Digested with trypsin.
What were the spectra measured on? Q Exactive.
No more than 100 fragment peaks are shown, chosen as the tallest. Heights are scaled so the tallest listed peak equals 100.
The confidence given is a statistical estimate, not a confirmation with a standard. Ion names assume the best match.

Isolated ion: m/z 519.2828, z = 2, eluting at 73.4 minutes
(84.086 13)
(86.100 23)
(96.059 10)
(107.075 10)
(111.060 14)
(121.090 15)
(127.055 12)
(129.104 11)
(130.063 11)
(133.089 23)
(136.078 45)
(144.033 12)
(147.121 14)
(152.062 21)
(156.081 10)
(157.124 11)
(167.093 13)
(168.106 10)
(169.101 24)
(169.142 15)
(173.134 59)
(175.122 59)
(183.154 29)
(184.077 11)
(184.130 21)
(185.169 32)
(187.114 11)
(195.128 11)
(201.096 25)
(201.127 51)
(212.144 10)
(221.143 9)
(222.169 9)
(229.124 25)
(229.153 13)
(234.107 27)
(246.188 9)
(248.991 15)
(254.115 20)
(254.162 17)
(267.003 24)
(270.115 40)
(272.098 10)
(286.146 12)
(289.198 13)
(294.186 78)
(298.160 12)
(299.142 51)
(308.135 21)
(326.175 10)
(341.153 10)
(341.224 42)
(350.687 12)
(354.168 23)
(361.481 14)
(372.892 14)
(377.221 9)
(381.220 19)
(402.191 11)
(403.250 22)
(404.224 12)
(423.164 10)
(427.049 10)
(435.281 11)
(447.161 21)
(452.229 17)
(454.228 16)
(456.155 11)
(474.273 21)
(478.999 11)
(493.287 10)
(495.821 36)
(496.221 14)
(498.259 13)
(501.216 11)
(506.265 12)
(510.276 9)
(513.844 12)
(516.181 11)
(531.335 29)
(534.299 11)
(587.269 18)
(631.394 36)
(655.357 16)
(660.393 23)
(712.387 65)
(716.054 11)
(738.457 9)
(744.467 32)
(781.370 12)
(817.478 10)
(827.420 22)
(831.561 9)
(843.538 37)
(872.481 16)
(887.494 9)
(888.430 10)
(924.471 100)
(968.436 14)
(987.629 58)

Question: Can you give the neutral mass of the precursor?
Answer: 1036.551 Da, calculated as (m/z − 1.00728) × 2.

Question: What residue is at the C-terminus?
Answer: R (arginine).

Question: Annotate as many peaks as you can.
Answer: 175.122 y1+ | 435.281 y3+ | 655.357 y5+ | 712.387 y6+ | 827.420 y7+ | 924.471 y8+ | 326.175 b3+ | 454.228 y8-NH3++ | 86.100 a1+ | 183.154 a2+ | 510.276 precursor-H2O++ | 136.078 Y immonium

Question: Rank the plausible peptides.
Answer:
1. LPDGYGFLR (confidence 99%)

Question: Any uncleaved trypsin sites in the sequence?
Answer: Zero missed sites.

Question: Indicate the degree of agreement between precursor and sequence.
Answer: The computed m/z is 519.2744; the error is therefore +16.2 ppm.

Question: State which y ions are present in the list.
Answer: y1, y3, y5, y6, y7 and y8.